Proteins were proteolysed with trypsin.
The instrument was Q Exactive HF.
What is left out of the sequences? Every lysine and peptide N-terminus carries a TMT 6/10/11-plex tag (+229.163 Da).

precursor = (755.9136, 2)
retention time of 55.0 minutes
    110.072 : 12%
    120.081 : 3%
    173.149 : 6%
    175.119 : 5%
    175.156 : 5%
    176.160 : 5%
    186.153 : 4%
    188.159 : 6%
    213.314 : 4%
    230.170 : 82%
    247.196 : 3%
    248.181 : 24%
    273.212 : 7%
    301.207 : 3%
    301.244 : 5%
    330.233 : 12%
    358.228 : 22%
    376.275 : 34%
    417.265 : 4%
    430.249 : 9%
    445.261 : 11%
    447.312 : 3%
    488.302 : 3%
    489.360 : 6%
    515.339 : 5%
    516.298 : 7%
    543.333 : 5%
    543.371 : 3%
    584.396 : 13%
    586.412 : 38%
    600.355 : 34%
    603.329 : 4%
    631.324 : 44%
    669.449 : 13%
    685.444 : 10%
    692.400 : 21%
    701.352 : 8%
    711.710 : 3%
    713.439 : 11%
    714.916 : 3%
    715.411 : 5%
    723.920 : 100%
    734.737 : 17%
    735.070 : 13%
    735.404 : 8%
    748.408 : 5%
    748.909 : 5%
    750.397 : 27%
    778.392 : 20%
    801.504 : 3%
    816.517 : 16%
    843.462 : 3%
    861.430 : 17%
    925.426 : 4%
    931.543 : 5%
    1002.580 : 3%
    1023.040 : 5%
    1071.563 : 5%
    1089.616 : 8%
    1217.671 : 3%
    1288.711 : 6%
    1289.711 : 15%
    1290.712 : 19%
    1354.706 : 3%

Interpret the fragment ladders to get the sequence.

The precursor at m/z 755.9136 with charge 2+ has a neutral mass of 1509.813 Da.

y series, read from the C-terminus, starting from water plus a proton (19.018):
y1 376.275: +357.257 = K(+229.16)
y2 489.360: +113.085 = L/I
y3 586.412: +97.052 = P
Interval from the last y ion to the full peptide (MH+): 924.41 = an unread stretch

Reading from the N-terminal end, the b series starts at a proton (1.007):
b1 358.228: +357.221 = Q with the terminal +229.16
b2 445.261: +87.033 = S
b3 516.298: +71.037 = A
b4 631.324: +115.026 = D
b5 778.392: +147.068 = F
b6 925.426: +147.034 = M(+15.99)
Remainder from the last b ion to MH+ minus water: 567.38 = an unread stretch

Match: QSADFM(+15.99)PLK, calculated mass 1509.827 Da. Telling L from I takes more than these masses.

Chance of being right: 0.99
Fragment annotation: 376.28 (y1), 489.36 (y2), 586.41 (y3), 358.23 (b1), 445.26 (b2), 516.30 (b3), 631.32 (b4), 778.39 (b5), 925.43 (b6), 669.45 (y4-CH4SO), 816.52 (y5-CH4SO), 931.54 (y6-CH4SO), 1002.58 (y7-CH4SO), 1089.62 (y8-CH4SO), 861.43 (b6-CH4SO), 1071.56 (b8-CH4SO), 330.23 (a1), 417.27 (a2), 488.30 (a3), 603.33 (a4), 750.40 (a5), 723.92 (precursor-CH4SO++), 120.08 (F immonium), 230.17 (intact tag)